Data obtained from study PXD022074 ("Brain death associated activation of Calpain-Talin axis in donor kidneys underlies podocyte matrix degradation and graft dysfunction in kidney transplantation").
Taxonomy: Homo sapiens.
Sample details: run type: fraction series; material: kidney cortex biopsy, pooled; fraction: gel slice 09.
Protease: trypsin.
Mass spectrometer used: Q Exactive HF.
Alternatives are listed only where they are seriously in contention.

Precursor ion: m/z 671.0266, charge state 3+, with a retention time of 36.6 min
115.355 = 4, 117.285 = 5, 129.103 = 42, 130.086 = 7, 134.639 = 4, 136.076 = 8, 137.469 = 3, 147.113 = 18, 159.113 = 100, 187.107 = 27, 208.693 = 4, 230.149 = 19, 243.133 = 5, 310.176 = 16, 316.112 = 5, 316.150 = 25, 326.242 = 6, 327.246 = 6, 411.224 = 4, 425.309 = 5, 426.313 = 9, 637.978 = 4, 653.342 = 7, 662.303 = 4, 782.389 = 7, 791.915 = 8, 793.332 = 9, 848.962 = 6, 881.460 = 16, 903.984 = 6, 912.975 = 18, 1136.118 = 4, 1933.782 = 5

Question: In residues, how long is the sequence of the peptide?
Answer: 17 residues in total.

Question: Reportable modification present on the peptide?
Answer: No modifications to list.

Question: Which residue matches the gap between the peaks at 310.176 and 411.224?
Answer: Gap: 101.048 | Match: threonine (T) | Residue mass: 101.048

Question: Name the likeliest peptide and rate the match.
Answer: SVEITKQDTKVELETYK
Posterior probability: 0.99

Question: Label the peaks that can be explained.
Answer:
* 147.113 = y1
* 310.176 = y2
* 411.224 = y3
* 653.342 = y5
* 782.389 = y6
* 881.460 = y7
* 791.915 = y13(2+)
* 912.975 = y15(2+)
* 187.107 = b2
* 316.150 = b3
* 129.103 = y1-H2O
* 130.086 = y1-NH3
* 903.984 = y15-H2O(2+)
* 159.113 = a2
* 230.149 = internal-TK
* 243.133 = internal-EI
* 136.076 = immonium Y

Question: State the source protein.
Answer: RUN and FYVE domain-containing protein 1 (RUFY1, Q96T51), residues 374 to 390.

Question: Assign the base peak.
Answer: The ion observed at m/z 159.113 is a2. It represents the first 2 residues (SV), charge 1+, minus CO.

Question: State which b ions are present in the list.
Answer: b2 and b3.

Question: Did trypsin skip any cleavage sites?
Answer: After K6 and K10; 2 in total.